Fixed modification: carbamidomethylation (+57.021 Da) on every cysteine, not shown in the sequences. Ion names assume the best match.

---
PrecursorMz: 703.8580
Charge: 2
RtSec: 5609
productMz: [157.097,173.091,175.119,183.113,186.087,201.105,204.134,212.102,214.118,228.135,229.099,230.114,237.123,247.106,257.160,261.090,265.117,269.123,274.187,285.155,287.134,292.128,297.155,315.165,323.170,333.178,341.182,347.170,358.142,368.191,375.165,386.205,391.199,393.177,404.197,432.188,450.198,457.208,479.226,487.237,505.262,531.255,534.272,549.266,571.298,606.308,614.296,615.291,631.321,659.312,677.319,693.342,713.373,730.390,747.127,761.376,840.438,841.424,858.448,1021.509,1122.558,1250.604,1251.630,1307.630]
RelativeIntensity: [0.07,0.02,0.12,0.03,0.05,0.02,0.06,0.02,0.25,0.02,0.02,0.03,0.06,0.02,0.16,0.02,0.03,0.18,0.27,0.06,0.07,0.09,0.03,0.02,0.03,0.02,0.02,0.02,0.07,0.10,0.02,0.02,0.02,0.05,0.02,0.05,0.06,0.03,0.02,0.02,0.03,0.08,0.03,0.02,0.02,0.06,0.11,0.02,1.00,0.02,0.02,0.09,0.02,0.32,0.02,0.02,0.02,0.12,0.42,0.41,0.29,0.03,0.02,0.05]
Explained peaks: 175.12 (y1), 274.19 (y2), 534.27 (y4), 631.32 (y5), 730.39 (y6), 858.45 (y7), 1021.51 (y8), 1122.56 (y9), 1307.63 (y12), 157.10 (b2), 214.12 (b3), 285.16 (b4), 386.21 (b5), 549.27 (b6), 677.32 (b7), 257.16 (y2-NH3), 614.30 (y5-NH3), 840.44 (y7-H2O), 841.42 (y7-NH3), 368.19 (b5-H2O), 531.26 (b6-H2O), 659.31 (b7-H2O), 173.09 (int(AT)), 186.09 (int(GGA)), 201.11 (int(PM-CO)), 212.10 (int(GAT-H2O)), 228.14 (int(QV)), 229.10 (int(PM)), 230.11 (int(GAT)), 237.12 (int(TY-CO)), 247.11 (int(TY-H2O)), 261.09 (int(ME)), 265.12 (int(TY)), 287.13 (int(GGAT)), 292.13 (int(YQ)), 358.14 (int(PME)), 375.17 (int(TYQ-H2O)), 391.20 (int(YQV)), 393.18 (int(TYQ)), 457.21 (int(VPME))
Rank 1: VGGATYQVPMEVR (firm)
Modified residues: none | Calculated monoisotopic mass: 1405.7024 Da | Mass error: -0.7 ppm | Backbone bonds with an ion: 11 of 12 | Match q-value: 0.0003 | Neutral mass: 1405.701 Da | Order taken from the database: M10-E11

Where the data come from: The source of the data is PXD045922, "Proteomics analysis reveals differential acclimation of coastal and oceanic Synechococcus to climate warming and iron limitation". Recorded for this sample: organism: Synechococcus sp; material: cells; medium: Aquil synthetic seawater. Proteolysis: trypsin. Tandem mass spectra were obtained on Q Exactive.